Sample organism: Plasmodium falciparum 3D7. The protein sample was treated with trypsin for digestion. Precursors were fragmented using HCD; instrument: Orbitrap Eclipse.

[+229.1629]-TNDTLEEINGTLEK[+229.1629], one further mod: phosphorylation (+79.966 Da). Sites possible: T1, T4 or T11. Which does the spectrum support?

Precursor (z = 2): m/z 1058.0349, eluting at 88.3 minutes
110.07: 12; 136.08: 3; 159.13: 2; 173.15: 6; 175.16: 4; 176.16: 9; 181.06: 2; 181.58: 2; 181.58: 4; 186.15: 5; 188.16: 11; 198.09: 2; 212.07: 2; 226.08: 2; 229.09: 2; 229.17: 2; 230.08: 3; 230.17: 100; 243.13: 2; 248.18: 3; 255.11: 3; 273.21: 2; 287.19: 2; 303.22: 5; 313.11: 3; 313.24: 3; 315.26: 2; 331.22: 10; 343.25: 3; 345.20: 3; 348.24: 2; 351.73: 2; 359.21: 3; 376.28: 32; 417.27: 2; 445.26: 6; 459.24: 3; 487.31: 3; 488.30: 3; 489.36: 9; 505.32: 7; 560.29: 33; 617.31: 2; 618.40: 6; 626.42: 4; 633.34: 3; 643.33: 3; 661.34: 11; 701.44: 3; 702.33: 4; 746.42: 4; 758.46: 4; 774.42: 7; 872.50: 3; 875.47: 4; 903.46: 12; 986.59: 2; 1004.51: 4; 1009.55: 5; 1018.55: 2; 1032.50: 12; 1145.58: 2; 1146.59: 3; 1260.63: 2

The evidence from b4 at 661.34, b6 at 903.46 and b7 at 1032.50 fits T11 and not T4. ion(s): b3 at 560.29, b6 at 903.46 and b7 at 1032.50 | fits: T11 | does not fit: T1. The modification is assigned to T11: [+229.1629]-TNDTLEEINGT[+79.9663]LEK[+229.1629].

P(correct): 99%
Peak assignments: whole tag at 230.17; a1 at 303.22; b1 at 331.22; y1 at 376.28; a2 at 417.27; b2 at 445.26; y2-H2O at 487.31; y2 at 505.32; b3 at 560.29; y3 at 618.40; a4 at 633.34; b4-H2O at 643.33; b4 at 661.34; y4-H3PO4 at 701.44; a5 at 746.42; y5-H3PO4 at 758.46; b5 at 774.42; y6-H3PO4 at 872.50; a6 at 875.47; b6 at 903.46; a7 at 1004.51; b7 at 1032.50; b8 at 1145.58; b8 iso1 at 1146.59